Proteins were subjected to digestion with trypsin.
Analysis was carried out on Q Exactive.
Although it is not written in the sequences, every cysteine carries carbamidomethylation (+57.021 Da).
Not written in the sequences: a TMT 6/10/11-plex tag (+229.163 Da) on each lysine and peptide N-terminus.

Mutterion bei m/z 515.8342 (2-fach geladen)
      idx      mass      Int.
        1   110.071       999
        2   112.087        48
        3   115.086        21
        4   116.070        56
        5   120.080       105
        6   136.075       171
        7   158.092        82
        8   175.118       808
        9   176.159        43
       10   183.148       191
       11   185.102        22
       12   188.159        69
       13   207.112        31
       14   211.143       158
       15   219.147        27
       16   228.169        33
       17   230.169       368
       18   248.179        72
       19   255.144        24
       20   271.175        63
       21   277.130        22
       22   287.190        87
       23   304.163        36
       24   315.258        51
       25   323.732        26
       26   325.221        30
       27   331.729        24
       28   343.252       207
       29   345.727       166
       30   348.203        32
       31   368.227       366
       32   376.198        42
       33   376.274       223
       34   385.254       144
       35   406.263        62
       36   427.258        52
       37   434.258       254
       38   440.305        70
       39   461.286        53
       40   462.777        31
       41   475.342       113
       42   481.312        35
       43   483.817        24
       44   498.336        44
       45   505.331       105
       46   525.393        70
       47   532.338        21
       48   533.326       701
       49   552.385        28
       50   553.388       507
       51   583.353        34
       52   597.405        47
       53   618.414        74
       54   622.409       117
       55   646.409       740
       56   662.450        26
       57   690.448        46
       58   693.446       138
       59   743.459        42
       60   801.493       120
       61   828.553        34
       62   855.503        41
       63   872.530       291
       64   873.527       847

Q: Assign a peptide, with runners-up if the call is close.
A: GFVIPIR
Assignment confidence: confident
Close rivals: none

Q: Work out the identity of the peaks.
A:
175.118: y1
646.409: b4
533.326: b3
230.169: whole tag
368.227: y3-NH3
434.258: b2
385.254: y3
120.080: F immonium
505.331: a3
287.190: b1
158.092: y1-NH3
618.414: a4
271.175: y2-NH3
406.263: a2
112.087: R-NH3 immonium
597.405: y5
498.336: y4
743.459: b5
481.312: y4-NH3